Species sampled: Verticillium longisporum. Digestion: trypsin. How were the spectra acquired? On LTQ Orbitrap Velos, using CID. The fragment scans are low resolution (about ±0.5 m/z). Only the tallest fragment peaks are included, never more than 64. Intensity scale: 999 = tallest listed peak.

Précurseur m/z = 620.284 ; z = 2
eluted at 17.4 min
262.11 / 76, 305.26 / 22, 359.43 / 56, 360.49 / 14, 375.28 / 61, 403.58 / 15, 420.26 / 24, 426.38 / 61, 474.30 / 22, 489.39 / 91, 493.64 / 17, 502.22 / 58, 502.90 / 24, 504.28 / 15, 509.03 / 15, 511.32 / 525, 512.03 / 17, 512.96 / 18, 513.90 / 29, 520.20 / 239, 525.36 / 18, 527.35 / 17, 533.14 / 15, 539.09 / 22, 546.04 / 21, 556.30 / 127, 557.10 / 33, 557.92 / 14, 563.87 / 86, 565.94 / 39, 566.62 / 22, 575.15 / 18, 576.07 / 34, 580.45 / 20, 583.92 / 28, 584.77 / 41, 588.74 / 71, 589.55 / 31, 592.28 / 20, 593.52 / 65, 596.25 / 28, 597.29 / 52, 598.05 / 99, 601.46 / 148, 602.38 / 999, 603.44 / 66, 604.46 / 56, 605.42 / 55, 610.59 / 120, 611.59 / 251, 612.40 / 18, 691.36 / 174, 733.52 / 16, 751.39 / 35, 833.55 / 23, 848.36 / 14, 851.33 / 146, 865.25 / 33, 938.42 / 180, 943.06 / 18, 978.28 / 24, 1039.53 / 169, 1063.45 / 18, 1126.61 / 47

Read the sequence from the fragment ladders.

The precursor sits at m/z 620.284 with charge 2+, so the neutral mass is 1238.553 Da.

The y series is read from the C-terminus and starts from water plus a proton (19.018):
y2 262.11: +243.09 = a gap that may be D + K/Q, or E + N, or G + W, or R + S (this step gives no order)
y3 375.28: +113.17 = L/I
y4 489.39: +114.11 = N
y6 691.36: +201.97 = a gap that may be A + M, or D + S, or T + T (this step gives no order)
y7 851.33: +159.97 = C(+57.02)
y8 938.42: +87.09 = S
y9 1039.53: +101.11 = T
y10 1126.61: +87.08 = S
What is left from the last y ion to MH+: 112.95 = L/I

b ladder as read from the N-terminus, with a proton (1.007) as the base:
b 751.39: +750.38 = an unread stretch
b 865.25: +113.86 = N
b 978.28: +113.03 = L/I
(MH+ - H2O) less the final b ion: 243.27 = a gap that may be D + K/Q, or E + N, or G + W, or R + S (this step gives no order)

These steps get as far as LSTSC[Carbamidomethyl][gap 201.97]NL[gap 243.09], leaving the gaps open. I and L are not distinguished.

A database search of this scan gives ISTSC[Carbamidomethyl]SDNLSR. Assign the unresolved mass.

201.97: SD, 202.059 by calculation
243.09: SR, 243.133 by calculation
The whole peptide comes to 1238.556 Da, against 1238.553 measured.

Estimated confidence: high
Matched peaks: [(511.32, "y9-H2O++"), (611.59, "precursor-H2O++"), (520.20, "y9++"), (938.42, "y8"), (691.36, "y6"), (1039.53, "y9"), (851.33, "y7"), (489.39, "y4"), (563.87, "y10++"), (262.11, "y2"), (375.28, "y3"), (426.38, "y7++"), (1126.61, "y10"), (751.39, "b7"), (865.25, "b8"), (978.28, "b9")]